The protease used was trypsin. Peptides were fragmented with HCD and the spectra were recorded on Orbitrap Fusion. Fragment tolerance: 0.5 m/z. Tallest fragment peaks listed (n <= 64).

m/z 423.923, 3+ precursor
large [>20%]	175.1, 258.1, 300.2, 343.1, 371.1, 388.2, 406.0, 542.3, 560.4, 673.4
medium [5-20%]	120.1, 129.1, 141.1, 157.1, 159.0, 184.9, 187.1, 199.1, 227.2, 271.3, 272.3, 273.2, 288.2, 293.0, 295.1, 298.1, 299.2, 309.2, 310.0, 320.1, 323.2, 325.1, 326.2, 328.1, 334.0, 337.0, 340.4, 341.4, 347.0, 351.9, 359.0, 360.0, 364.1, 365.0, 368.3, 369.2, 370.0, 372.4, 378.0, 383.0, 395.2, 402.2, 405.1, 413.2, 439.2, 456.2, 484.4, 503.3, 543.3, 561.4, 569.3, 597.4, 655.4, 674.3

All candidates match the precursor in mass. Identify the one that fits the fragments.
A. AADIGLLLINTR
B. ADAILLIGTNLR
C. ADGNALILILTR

Select B (ADAILLIGTNLR). b and y ions matched in the spectrum: 6 for A, 13 for B and 5 for C.

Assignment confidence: 0.99
Peak annotations: {"y5": 560.4, "b4": 371.1, "y6": 673.4, "y1": 175.1, "y5-18 or y10^2+": 542.3, "b3": 258.1, "y5 iso1": 561.4, "b5": 484.4, "y4": 503.3, "b2": 187.1, "y1-18": 157.1, "y3": 402.2, "y2": 288.2, "y6 iso1": 674.3, "b6": 597.4}